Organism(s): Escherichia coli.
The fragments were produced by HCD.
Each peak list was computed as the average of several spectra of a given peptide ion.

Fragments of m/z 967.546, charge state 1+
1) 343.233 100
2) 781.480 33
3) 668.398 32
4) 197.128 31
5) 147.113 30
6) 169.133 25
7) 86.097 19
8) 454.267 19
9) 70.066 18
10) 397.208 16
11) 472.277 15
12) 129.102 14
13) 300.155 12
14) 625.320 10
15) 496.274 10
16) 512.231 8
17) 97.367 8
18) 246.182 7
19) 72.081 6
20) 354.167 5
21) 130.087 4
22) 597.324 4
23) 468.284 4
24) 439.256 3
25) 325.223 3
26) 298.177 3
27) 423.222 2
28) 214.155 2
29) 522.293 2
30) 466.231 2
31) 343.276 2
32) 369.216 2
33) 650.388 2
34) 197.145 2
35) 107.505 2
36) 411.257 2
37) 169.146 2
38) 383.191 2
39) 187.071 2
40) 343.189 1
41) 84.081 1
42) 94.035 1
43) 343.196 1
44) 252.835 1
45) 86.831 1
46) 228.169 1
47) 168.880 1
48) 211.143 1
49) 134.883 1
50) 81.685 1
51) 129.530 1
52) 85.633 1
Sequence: ADLPVEPVK
Conf.: 99%
Mods: none
Formula: C44H74N10O14
Theoretical neutral mass: 966.5386 Da
Bonds covered: 7 of 8
Organism: Escherichia coli
Ion assignments:
1) 343.233 100 y3
2) 781.480 33 y7
3) 668.398 32 y6
4) 197.128 31 int PV
5) 147.113 30 y1
6) 169.133 25 int PV-CO
7) 86.097 19 immonium L/I
8) 454.267 19 y4-H2O
9) 70.066 18 immonium P
10) 397.208 16 b4
11) 472.277 15 y4
12) 129.102 14 y1-H2O
13) 300.155 12 b3
14) 625.320 10 b6
15) 496.274 10 b5
16) 512.231 8 n/a
17) 97.367 8 n/a
18) 246.182 7 y2
19) 72.081 6 immonium V
20) 354.167 5 n/a
21) 130.087 4 n/a
22) 597.324 4 a6
23) 468.284 4 a5
24) 439.256 3 int LPVE
25) 325.223 3 y3-H2O
26) 298.177 3 n/a
27) 423.222 2 int PVEP
28) 214.155 2 n/a
29) 522.293 2 int PVEPV
30) 466.231 2 n/a
31) 343.276 2 n/a
32) 369.216 2 a4
33) 650.388 2 y6-H2O
34) 197.145 2 n/a
35) 107.505 2 n/a
36) 411.257 2 n/a
37) 169.146 2 n/a
38) 383.191 2 n/a
39) 187.071 2 b2
40) 343.189 1 n/a
41) 84.081 1 immonium K-NH3
42) 94.035 1 n/a
43) 343.196 1 n/a
44) 252.835 1 n/a
45) 86.831 1 n/a
46) 228.169 1 y2-H2O
47) 168.880 1 n/a
48) 211.143 1 int LP
49) 134.883 1 n/a
50) 81.685 1 n/a
51) 129.530 1 n/a
52) 85.633 1 n/a